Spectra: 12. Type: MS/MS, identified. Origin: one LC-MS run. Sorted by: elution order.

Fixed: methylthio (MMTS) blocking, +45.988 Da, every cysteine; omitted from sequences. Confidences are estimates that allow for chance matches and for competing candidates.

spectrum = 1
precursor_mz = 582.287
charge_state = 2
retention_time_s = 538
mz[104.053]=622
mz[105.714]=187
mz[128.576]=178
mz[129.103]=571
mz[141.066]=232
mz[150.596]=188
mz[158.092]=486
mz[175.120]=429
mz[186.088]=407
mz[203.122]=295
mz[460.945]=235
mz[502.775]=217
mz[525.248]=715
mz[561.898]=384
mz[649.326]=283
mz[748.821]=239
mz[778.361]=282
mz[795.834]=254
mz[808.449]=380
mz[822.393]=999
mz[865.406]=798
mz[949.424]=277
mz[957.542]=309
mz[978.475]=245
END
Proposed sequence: NAISESEK(carb)SR
Assignment confidence: fairly confident
Not ruled out: none found
Mods: carbamylation on K8 | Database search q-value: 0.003 | Protein match: Vitellogenin-like (AOXY_G13922, A0AAD8G1Q3) | Observed mass: 1162.559 Da | Order not fixed by the main ion series: N1-A2, S6-S9
Annotated peaks:
175.12	y1
649.33	y5
778.36	y6
865.41	y7
978.48	y8
186.09	b2
158.09	a2

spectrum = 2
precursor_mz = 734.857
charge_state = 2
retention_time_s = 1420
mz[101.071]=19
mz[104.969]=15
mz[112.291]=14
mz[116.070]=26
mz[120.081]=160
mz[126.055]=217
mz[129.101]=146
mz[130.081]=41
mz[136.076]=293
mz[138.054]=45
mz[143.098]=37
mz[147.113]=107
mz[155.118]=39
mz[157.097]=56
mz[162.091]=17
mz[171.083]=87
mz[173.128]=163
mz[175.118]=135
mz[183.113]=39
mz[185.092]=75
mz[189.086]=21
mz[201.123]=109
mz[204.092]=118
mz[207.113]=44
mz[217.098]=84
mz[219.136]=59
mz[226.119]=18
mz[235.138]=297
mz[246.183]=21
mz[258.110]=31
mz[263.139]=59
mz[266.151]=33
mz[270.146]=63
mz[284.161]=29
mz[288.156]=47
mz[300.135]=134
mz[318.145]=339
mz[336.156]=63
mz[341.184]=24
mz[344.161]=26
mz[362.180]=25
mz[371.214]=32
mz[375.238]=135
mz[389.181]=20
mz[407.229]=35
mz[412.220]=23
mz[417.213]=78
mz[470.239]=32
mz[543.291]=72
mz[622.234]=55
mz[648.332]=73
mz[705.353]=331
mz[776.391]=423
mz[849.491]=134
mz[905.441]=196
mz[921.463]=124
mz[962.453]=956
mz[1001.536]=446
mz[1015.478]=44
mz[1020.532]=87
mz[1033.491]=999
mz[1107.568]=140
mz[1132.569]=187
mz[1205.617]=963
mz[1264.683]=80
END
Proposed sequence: FSTVAGEAGSADTVR at M+1
Assignment confidence: confident
Not ruled out: none found
Mods: none | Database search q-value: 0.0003 | Observed mass: 1467.699 Da (M+1 peak) | Order not fixed by the main ion series: F1-T3, S10-D12, T13-V14
Annotated peaks:
175.12	y1
375.24	y3
648.33	y6
705.35	y7
776.39	y8
905.44	y9
962.45	y10
1033.49	y11
1132.57	y12
336.16	b3
543.29	y5-H2O
1015.48	y11-H2O
217.10	b2-H2O
318.15	b3-H2O
417.21	b4-H2O
207.11	a2
173.13	TV-CO internal
183.11	TV-H2O internal
189.09	ST internal
201.12	TV internal
258.11	AGE internal
270.15	STV-H2O internal
288.16	STV internal
120.08	imm(F)

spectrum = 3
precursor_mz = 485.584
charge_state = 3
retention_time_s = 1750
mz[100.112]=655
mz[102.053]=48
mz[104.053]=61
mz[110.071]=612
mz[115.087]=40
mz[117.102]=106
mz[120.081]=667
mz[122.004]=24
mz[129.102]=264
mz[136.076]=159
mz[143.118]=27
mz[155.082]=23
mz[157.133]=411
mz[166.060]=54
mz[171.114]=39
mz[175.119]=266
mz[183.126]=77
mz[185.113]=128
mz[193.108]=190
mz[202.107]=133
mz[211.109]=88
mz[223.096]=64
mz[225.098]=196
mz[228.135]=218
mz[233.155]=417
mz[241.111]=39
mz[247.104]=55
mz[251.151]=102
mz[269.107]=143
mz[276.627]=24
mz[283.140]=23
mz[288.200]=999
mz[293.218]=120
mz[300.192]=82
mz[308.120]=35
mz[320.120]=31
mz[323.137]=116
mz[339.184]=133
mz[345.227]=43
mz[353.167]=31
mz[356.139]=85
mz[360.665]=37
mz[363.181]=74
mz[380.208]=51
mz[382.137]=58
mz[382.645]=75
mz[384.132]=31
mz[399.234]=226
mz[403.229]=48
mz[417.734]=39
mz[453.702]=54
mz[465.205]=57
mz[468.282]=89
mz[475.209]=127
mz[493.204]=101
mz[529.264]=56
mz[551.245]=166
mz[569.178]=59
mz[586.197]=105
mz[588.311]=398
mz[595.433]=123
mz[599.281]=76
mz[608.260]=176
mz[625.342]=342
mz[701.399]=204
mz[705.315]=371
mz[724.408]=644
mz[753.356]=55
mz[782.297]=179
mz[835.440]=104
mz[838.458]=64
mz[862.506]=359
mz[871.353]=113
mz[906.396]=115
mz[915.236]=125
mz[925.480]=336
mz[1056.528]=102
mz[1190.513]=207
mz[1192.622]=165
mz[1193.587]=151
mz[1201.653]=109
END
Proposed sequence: FIHMSHLNADIR at M+1
Assignment confidence: confident
Not ruled out: none found
Mods: none | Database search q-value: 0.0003 | Observed mass: 1453.730 Da (M+1 peak) | Order not fixed by the main ion series: F1-I2, N8-A9
Annotated peaks:
175.12	y1
288.20	y2
403.23	y3
588.31	y5
701.40	y6
838.46	y7
925.48	y8
1056.53	y9
1193.59	y10
529.26	b4
753.36	b6
380.21	b3-H2O
356.14	HMS internal
104.05	imm(M)
110.07	imm(H)
120.08	imm(F)

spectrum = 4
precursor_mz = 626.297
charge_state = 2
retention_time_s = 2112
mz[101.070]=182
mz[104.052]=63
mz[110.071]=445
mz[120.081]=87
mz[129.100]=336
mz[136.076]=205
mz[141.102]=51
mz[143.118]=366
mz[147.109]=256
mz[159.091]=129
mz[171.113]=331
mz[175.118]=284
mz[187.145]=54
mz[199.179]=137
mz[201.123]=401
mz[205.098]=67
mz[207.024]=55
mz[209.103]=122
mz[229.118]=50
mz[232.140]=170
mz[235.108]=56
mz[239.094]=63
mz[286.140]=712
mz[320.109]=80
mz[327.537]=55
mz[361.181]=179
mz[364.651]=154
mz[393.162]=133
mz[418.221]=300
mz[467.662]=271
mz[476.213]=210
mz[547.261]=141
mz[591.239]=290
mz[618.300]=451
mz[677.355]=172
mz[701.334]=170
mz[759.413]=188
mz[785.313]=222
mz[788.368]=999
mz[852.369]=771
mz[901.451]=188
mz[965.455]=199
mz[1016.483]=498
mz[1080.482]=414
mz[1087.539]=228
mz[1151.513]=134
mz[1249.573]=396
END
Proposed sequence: VADISM(ox)AEWGR at M+1
Assignment confidence: confident
Not ruled out: none found
Mods: oxidation on M6 | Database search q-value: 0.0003 | Protein match: Adenosylhomocysteinase (ahcy-a, A0AAD8CVN4) | Observed mass: 1250.579 Da (M+1 peak) | Order not fixed by the main ion series: S5-M6
Annotated peaks:
175.12	y1
232.14	y2
418.22	y3
547.26	y4
618.30	y5
852.37	y7
965.46	y8
1080.48	y9
1151.51	y10
171.11	b2
286.14	b3
701.33	y6-CH4SO
788.37	y7-CH4SO
901.45	y8-CH4SO
1016.48	y9-CH4SO
143.12	a2
104.05	imm(M)
159.09	imm(W)

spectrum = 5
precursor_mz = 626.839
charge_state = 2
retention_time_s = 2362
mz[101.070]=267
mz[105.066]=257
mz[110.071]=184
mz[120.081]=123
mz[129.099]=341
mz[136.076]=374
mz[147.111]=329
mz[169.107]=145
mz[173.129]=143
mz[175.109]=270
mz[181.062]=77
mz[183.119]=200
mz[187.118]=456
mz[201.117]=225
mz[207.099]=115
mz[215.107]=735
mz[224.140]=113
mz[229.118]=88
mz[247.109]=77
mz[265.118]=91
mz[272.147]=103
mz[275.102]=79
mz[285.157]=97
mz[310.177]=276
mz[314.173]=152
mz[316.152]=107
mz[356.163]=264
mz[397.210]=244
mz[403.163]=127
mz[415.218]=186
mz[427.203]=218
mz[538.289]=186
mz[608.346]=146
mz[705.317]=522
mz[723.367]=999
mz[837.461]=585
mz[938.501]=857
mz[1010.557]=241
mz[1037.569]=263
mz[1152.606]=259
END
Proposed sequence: VDVTIGQVEYK at M+2
Assignment confidence: confident
Not ruled out: none found
Mods: none | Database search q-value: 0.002 | Protein match: Nothepsin (CTSE, A0AAD8DFN9) | Observed mass: 1251.663 Da (M+2 peak) | Order not fixed by the main ion series: V1-D2, G6-Q7, V8-E9
Annotated peaks:
147.11	y1
310.18	y2
538.29	y4
723.37	y6
215.11	b2
314.17	b3
415.22	b4
397.21	b4-H2O
285.16	GQV internal
316.15	DVT internal
101.07	imm(Q)
136.08	imm(Y)

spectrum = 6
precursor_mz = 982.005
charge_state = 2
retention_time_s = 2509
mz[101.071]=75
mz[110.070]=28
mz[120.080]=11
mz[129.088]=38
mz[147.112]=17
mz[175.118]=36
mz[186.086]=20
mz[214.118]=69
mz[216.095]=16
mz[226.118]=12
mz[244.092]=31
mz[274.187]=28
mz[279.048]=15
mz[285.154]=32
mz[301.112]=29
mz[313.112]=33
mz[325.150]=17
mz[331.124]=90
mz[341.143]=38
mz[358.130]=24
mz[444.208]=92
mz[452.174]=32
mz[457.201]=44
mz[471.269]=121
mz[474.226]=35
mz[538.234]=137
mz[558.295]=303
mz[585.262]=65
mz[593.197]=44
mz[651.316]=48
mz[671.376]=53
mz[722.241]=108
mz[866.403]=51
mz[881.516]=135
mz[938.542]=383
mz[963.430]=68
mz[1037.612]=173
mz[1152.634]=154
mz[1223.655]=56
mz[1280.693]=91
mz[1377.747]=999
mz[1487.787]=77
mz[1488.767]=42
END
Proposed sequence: VNAGDQPGADVGPLISPQAR at M+1
Assignment confidence: confident
Not ruled out: none found
Mods: none | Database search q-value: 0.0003 | Observed mass: 1961.995 Da (M+1 peak) | Order not fixed by the main ion series: V1-N2, G4-D5, P13-L14, P17-A19
Annotated peaks:
175.12	y1
471.27	y4
558.30	y5
671.38	y6
881.52	y8
938.54	y9
1037.61	y10
1152.63	y11
1223.66	y12
1280.69	y13
1377.75	y14
214.12	b2
285.15	b3
457.20	b5
585.26	b6
1487.79	y15-H2O
1488.77	y15-NH3
325.15	b4-NH3
186.09	NA internal
216.10	DQ-CO internal
226.12	QP internal
244.09	DQ internal
301.11	GDQ internal
341.14	DQP internal
101.07	imm(Q)

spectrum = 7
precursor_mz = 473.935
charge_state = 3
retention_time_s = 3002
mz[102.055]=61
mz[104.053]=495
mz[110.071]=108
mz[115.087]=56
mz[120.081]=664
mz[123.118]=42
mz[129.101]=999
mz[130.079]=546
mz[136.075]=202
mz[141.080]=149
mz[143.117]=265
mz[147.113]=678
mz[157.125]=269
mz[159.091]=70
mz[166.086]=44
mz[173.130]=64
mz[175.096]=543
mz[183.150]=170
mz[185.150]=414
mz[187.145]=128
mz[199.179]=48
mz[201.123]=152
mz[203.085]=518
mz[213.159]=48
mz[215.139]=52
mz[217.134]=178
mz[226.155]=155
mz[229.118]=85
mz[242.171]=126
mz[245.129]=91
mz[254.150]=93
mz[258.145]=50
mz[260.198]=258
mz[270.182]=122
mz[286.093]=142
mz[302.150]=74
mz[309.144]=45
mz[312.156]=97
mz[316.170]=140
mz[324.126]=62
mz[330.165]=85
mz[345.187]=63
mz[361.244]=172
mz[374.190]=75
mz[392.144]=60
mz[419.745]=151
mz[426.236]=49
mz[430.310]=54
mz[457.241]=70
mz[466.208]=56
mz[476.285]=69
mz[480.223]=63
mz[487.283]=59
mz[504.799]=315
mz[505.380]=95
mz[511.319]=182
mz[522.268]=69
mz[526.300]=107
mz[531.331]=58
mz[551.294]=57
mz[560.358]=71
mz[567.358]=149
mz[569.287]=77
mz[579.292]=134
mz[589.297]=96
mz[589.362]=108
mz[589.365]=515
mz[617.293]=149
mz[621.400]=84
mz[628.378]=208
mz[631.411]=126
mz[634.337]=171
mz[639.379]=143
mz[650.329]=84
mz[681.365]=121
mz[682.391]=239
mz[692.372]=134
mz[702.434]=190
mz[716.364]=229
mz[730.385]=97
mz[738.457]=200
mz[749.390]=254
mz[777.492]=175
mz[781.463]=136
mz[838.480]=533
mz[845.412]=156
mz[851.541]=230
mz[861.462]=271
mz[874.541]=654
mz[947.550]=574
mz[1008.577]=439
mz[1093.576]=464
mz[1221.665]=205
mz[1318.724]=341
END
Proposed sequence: VPKDEFIDLTIK at M+2
Assignment confidence: confident
Not ruled out: none found
Mods: none | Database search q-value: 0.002 | Observed mass: 1418.783 Da (M+2 peak) | Order not fixed by the main ion series: D4-E5, D8-L9
Annotated peaks:
147.11	y1
260.20	y2
361.24	y3
589.36	y5
702.43	y6
1093.58	y9
1221.67	y10
1318.72	y11
569.29	b5
716.36	b6
129.10	y1-H2O
102.06	imm(E)
120.08	imm(F)

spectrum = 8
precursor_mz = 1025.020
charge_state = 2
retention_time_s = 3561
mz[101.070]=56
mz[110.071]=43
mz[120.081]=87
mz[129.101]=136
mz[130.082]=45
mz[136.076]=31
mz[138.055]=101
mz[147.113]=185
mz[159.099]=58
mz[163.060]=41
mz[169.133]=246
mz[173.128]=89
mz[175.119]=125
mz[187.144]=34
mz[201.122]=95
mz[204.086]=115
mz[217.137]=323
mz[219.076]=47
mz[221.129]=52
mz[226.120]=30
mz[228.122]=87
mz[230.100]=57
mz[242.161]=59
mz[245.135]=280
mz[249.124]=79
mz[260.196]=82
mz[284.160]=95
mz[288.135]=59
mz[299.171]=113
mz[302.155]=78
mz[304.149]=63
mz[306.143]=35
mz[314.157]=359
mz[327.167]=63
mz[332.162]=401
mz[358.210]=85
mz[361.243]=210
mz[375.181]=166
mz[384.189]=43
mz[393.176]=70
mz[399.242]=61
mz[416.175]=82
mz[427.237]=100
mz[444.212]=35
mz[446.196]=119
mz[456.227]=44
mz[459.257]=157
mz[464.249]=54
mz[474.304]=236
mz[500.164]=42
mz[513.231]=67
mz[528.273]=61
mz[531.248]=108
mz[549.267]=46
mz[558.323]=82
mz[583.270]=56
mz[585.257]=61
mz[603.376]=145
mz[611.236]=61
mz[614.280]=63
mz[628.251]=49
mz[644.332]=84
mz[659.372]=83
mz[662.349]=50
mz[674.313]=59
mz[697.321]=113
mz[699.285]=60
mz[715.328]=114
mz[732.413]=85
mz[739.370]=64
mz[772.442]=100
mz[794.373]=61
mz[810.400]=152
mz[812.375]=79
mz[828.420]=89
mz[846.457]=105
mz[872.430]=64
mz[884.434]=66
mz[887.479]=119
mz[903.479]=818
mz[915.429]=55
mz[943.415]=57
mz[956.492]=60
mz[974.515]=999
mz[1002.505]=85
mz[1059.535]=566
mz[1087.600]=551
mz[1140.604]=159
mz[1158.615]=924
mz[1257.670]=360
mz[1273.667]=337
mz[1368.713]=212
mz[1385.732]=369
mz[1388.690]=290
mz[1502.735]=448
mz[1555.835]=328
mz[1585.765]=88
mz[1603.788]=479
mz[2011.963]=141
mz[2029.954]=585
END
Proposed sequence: LMSLTNDDALAGNEELTIK at M+1
Assignment confidence: confident
Not ruled out: none found
Mods: none | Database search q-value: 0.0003 | Observed mass: 2048.025 Da (M+1 peak) | Order not fixed by the main ion series: L1-M2, D8-A9, E15-L16
Annotated peaks:
147.11	y1
260.20	y2
361.24	y3
603.38	y5
732.41	y6
846.46	y7
903.48	y8
974.52	y9
1087.60	y10
1273.67	y12
1388.69	y13
1502.74	y14
1603.79	y15
245.14	b2
332.16	b3
129.10	y1-H2O
956.49	y9-H2O
1585.77	y15-H2O
314.16	b3-H2O
427.24	b4-H2O
943.42	b9-H2O
217.14	a2
173.13	SL-CO internal
201.12	SL internal
444.21	LTND internal

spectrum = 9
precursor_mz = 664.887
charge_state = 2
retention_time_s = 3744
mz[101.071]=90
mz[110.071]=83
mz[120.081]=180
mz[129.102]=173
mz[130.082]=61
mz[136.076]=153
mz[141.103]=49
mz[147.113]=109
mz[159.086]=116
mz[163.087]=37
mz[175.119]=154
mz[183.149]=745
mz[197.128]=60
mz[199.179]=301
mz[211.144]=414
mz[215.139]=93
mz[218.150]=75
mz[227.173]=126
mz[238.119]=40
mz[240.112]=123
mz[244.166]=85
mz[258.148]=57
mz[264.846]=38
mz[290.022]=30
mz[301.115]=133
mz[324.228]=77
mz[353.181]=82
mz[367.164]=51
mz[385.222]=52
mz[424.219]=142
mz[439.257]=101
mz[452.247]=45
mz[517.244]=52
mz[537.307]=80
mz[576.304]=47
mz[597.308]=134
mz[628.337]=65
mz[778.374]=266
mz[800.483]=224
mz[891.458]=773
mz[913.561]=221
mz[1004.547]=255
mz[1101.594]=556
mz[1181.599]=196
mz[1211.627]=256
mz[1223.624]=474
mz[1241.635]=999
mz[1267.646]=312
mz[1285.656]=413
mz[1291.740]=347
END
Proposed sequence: LLPILDPNYAAK at M+1
Assignment confidence: confident
Not ruled out: none found
Mods: none | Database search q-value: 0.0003 | Protein match: Epidermal retinol dehydrogenase 2 isoform X2 (SDR16C5, A0AAD8LTE5) | Observed mass: 1327.759 Da (M+1 peak) | Order not fixed by the main ion series: D6-N8, Y9-A10
Annotated peaks:
147.11	y1
218.15	y2
452.25	y4
778.37	y7
891.46	y8
1004.55	y9
1101.59	y10
227.17	b2
324.23	b3
129.10	y1-H2O
199.18	a2
439.26	PILD internal
517.24	PNYAA internal
136.08	imm(Y)

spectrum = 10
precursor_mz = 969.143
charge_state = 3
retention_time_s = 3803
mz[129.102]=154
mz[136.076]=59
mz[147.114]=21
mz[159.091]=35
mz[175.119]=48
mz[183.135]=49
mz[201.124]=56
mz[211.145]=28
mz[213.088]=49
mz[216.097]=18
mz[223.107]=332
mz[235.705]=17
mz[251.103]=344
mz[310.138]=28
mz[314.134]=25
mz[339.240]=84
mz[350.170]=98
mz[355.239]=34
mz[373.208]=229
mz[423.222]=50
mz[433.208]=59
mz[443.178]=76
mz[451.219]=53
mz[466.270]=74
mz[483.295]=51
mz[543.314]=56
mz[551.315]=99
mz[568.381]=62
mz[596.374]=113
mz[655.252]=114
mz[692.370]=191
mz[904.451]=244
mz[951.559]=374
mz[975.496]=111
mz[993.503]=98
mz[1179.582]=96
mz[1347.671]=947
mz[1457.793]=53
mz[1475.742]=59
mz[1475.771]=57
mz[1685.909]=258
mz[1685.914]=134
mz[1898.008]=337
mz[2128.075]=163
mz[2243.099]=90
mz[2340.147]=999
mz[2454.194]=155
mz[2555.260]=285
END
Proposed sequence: SYVTNPDTEPDPLKPAGFAPDLGFAER at M+1
Assignment confidence: confident
Not ruled out: none found
Mods: none | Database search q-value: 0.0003 | Protein match: NADH dehydrogenase [ubiquinone] 1 beta subcomplex subunit 7 (NDUFB7, A0AAD8FU29) | Observed mass: 2904.407 Da (M+1 peak) | Order not fixed by the main ion series: S1-Y2, T8-E9, P10-D11, P12-L13, P15-A16, G17-F18, P20-D21, L22-E26
Annotated peaks:
175.12	y1
692.37	y6
904.45	y8
975.50	y9
1179.58	y11
1347.67	y13
1475.77	y14
1685.91	y16
1898.01	y18
2128.08	y20
2243.10	y21
2340.15	y22
2454.19	y23
2555.26	y24
251.10	b2
350.17	b3
451.22	b4
433.21	b4-H2O
223.11	a2
423.22	a4
201.12	VT internal
211.15	PL internal
213.09	PD internal
216.10	TN internal
310.14	PDP internal
314.13	PDT internal
339.24	PLK internal
443.18	PDTE internal
551.32	PDPLK internal
136.08	imm(Y)

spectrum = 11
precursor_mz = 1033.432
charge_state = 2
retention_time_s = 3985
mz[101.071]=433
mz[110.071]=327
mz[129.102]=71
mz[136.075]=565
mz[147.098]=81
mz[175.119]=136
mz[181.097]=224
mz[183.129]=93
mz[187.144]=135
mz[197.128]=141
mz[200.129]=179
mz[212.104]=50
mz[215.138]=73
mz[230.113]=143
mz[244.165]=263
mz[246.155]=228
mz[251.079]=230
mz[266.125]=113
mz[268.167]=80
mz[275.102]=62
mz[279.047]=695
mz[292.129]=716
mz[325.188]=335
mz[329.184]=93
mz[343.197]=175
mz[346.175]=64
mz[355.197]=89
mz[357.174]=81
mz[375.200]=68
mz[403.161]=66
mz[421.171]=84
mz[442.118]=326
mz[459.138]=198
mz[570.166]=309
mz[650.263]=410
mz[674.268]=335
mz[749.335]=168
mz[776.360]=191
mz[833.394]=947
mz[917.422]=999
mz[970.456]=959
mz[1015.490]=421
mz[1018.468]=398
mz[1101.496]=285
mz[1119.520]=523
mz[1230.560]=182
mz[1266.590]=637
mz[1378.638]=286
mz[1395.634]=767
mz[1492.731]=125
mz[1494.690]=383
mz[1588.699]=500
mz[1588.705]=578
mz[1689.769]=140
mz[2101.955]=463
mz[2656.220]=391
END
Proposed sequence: CEYQVEFTTPAVCQEPK at M+2
Assignment confidence: confident
Not ruled out: none found
Mods: only the fixed ones | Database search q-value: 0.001 | Protein match: Glucosidase 2 subunit beta (PRKCSH, A0AAD8CLY4) | Observed mass: 2064.849 Da (M+2 peak) | Order not fixed by the main ion series: C1-E2, P10-A11, C13-E15, P16-K17
Annotated peaks:
244.17	y2
650.26	y5
749.34	y6
917.42	y8
1018.47	y9
1119.52	y10
1266.59	y11
1395.63	y12
1494.69	y13
279.05	b2
442.12	b3
570.17	b4
129.10	y1-H2O
355.20	y3-H2O
1101.50	y10-H2O
268.17	PAV internal
292.13	YQ internal
357.17	QVE internal
403.16	EYQ-H2O internal
421.17	EYQ internal
674.27	PAVCQE internal
101.07	imm(Q)
136.08	imm(Y)

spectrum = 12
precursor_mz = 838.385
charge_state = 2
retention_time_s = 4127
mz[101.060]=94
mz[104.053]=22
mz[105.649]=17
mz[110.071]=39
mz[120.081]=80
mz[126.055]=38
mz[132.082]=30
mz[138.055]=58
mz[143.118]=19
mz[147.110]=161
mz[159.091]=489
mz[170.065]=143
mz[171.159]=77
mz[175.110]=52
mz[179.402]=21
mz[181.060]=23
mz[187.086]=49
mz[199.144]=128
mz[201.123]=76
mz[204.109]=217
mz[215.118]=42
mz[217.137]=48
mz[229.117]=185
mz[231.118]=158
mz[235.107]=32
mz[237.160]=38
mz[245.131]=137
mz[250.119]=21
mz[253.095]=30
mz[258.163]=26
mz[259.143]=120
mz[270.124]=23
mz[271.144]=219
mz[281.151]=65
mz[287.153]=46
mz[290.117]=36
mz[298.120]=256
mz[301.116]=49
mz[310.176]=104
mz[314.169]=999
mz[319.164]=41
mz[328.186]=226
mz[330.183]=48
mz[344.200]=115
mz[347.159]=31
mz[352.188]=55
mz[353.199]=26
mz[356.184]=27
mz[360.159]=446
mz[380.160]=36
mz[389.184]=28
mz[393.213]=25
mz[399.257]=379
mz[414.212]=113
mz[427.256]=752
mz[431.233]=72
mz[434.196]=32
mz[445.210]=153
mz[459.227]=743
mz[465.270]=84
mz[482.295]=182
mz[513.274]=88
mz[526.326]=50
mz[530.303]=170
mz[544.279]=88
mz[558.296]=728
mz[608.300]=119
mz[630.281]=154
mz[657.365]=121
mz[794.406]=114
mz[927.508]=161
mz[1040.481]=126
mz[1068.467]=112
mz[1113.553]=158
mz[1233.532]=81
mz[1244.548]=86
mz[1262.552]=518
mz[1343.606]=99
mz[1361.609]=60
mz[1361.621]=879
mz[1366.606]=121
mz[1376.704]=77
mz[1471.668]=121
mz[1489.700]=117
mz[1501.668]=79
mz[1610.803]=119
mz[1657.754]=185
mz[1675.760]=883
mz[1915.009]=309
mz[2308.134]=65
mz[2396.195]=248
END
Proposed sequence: WQVCADAILPSNYK, carrying a sodium ion in place of a proton (+21.982 Da) at an undetermined site
Assignment confidence: fairly confident
Not ruled out: none found
Protein match: Vitellogenin (EOD39_13742, A0A662YPA3) | Observed mass: 1674.755 Da
Annotated peaks:
147.11	y1
310.18	y2
608.30	y5
1113.55	y10
1262.55	y11
1361.62	y12
1489.70	y13
414.21	b3
1068.47	b9
1366.61	b12
1244.55	y11-H2O
1343.61	y12-H2O
1471.67	y13-H2O
298.12	b2-NH3
287.15	a2
1675.76	parent
159.09	imm(W)

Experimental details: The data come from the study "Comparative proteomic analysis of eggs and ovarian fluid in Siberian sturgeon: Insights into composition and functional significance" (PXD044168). Taxonomy: Acipenser baerii. The protease here was trypsin. The instrument in this experiment was Orbitrap Exploris 480.